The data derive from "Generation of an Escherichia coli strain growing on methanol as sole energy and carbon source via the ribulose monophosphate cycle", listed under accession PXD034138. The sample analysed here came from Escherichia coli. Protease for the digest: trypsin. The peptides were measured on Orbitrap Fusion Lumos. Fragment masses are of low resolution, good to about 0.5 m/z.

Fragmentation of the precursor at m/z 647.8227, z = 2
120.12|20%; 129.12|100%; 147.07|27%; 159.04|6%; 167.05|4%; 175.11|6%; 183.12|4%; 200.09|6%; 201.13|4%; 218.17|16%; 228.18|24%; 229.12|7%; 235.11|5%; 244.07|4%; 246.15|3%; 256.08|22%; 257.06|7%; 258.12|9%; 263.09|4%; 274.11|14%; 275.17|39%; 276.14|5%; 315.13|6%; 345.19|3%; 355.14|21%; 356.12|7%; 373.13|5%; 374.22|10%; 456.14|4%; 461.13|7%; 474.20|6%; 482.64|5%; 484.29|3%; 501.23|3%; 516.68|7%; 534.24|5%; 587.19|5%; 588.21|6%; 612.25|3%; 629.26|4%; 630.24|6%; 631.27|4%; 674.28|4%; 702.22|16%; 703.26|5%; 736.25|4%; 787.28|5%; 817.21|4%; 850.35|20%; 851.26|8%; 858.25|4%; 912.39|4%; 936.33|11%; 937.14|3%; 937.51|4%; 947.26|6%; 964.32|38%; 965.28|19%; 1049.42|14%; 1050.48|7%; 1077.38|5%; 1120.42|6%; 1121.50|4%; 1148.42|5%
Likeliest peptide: FDDRTTNNLAK (confidence 0.99)
PTMs: none; Chemical formula: C54H87N17O20; Error: -0.4 ppm; Intensity explained: 45%; From protein: Acetolactate synthase isozyme 3 large subunit (ilvI, P00893); Location: 283-293; Observed mass: 1293.631 Da; Order not shown by the fragments: F1-D2, D3-R4
Peak annotations: 129.12 y1-18, 147.07 y1, 200.09 y2-18, 218.17 y2, 235.11 a2, 263.09 b2, 534.24 b4, 736.25 b6, 850.35 b7, 851.26 b7 isotope, 936.33 a8, 947.26 b8-17, 964.32 b8, 965.28 b8 isotope, 1049.42 a9, 1077.38 b9, 1148.42 b10